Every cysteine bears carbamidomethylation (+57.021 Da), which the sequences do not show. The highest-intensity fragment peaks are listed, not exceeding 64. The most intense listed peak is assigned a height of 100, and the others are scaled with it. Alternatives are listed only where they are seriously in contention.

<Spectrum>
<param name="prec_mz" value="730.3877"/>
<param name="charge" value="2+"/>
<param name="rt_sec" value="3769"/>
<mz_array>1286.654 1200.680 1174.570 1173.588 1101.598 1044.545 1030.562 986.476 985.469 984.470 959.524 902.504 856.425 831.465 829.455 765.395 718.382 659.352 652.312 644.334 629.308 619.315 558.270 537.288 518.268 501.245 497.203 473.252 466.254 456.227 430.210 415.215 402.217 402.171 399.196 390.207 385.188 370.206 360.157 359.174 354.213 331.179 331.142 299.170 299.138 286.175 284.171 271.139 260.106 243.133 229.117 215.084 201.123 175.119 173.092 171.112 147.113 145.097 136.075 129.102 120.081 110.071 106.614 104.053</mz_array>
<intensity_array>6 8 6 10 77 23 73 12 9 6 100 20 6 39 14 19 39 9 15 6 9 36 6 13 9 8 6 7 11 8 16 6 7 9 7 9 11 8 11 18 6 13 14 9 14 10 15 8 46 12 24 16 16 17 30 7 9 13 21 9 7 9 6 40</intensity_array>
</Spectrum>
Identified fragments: y1 at 175.12 | y3 at 390.21 | y4 at 518.27 | y5 at 619.32 | y6 at 718.38 | y7 at 831.47 | y8 at 902.50 | y9 at 959.52 | y10 at 1030.56 | y11 at 1101.60 | b3 at 260.11 | b4 at 359.17 | b5 at 430.21 | b6 at 501.25 | b7 at 558.27 | b8 at 629.31 | a4 at 331.18 | a5 at 402.22 | a6 at 473.25 | int(VA) at 171.11 | int(VT) at 201.12 | int(AAGA) at 271.14 | int(VAAG) at 299.17 | imm(M) at 104.05
Match: GAMVAAGALVTQNTR
Confidence: very high
PTMs: none | Chemical formula: C60H106N20O20S | Cleavages seen: 11 of 14 | Protein: Uncharacterized protein (AXG93_1052s1320, A0A176VU33) | Taxon: Marchantia polymorpha | Measured neutral mass: 1458.761 Da | Order not fixed by the main ion series: G1-M3, N13-T14

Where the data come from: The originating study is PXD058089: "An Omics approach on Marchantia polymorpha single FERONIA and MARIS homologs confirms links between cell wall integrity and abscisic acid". Sample: Marchantia polymorpha. Proteins were subjected to digestion with trypsin. MS instrument: Q Exactive Plus | fragmentation: HCD.